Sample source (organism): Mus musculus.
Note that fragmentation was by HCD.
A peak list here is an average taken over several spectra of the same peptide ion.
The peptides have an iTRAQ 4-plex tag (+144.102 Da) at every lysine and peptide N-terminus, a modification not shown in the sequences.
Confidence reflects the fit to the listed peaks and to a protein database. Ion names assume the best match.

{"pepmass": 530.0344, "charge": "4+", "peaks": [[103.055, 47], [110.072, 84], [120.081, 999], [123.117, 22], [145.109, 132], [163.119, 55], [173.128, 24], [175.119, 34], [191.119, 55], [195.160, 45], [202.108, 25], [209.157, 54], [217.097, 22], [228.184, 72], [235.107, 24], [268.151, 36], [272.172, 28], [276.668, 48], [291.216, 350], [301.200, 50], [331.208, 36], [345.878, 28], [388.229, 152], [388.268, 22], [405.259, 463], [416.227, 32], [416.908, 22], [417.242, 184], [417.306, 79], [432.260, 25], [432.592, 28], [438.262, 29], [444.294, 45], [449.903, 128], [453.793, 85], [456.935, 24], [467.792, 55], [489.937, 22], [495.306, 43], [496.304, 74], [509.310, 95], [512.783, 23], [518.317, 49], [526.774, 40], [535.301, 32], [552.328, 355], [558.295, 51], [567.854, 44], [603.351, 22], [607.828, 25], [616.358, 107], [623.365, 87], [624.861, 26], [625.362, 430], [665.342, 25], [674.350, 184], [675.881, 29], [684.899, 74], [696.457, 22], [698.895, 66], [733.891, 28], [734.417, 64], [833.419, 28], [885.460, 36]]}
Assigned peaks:
* 291.216 = y1 +K
* 405.259 = y2 +N
* 552.328 = y3 +F
* 276.668 = y3++
* 623.365 = y4 +A
* 885.460 = y6 +DF
* 417.306 = b1 +K
* 209.157 = b1++
* 674.350 = b9++
* 449.903 = b9+++
* 388.229 = y2-NH3
* 535.301 = y3-NH3
* 268.151 = y3-NH3++
* 467.792 = b6-H3PO4++
* 518.317 = b7-H3PO4++
* 558.295 = b7-H2O++
* 567.854 = b8-H3PO4++
* 607.828 = b8-H2O++
* 625.362 = b9-H3PO4++
* 665.342 = b9-H2O++
* 698.895 = b10-H3PO4++
* 734.417 = b11-H3PO4++
* 110.072 = immonium H
* 120.081 = immonium F
* 145.109 = tag ion
Best match: KPIS[+79.9663]THTVDFAFNK - fair / KPIST[+79.9663]HTVDFAFNK - speculative
Taxon: Mus musculus